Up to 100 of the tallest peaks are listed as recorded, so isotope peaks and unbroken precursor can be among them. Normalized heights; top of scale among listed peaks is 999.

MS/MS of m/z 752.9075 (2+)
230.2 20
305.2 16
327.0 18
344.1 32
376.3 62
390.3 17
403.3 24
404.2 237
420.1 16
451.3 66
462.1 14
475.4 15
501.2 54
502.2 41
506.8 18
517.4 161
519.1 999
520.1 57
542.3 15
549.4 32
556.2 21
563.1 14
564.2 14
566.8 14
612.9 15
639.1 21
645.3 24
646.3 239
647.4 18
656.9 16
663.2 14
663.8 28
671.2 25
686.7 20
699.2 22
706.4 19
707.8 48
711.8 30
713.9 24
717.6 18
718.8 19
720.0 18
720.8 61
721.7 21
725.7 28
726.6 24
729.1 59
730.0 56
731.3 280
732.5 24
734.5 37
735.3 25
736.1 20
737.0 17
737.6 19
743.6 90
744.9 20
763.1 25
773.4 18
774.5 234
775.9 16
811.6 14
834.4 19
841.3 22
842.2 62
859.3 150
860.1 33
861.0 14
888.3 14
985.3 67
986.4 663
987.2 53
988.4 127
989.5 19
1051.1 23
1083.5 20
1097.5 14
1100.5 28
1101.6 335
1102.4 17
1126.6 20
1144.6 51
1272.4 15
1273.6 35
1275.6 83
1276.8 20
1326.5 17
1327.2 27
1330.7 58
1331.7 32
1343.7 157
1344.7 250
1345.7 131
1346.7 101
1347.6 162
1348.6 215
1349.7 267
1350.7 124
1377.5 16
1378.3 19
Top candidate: [iTRAQ8plex]-VLEQPDGTWR
Estimated probability: 0.99
Could also be: -
Calculated monoisotopic mass: 1503.7988 Da; Precursor error: +1.1 ppm; Intensity explained: 56%; Cleavages seen: 7 of 9; Protein: Replication factor A protein 1 (RFA1, P22336); Taxon: Saccharomyces cerevisiae
Identified fragments:
- y(4), 519.1
- b(6), 986.4
- y(9), 1101.6
- y(6), 731.3
- b(3), 646.3
- b(1), 404.2
- b(4), 774.5
- b(2), 517.4
- y(7), 859.3
- y(8), 988.4
- p-H2O++, 743.6
- a(1), 376.3
- b(9), 1330.7
- y(4) iso1, 520.1
- y(4)-H2O, 501.2
- b(8), 1144.6
- y(7) iso1, 860.1
- b(9) iso1, 1331.7
- y(2)-NH3, 344.1
- y(6) iso1, 732.5
- y(7)-H2O, 841.3
- y(9)-H2O, 1083.5
- y(8) iso1, 989.5
- b(3) iso1, 647.4
- y(9) iso1, 1102.4

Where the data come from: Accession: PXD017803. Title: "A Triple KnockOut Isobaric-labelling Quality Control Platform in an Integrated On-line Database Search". The sample comes from Saccharomyces cerevisiae. Protease used: trypsin. Dissociation method: CID. Fragment m/z values are accurate only to about 0.5.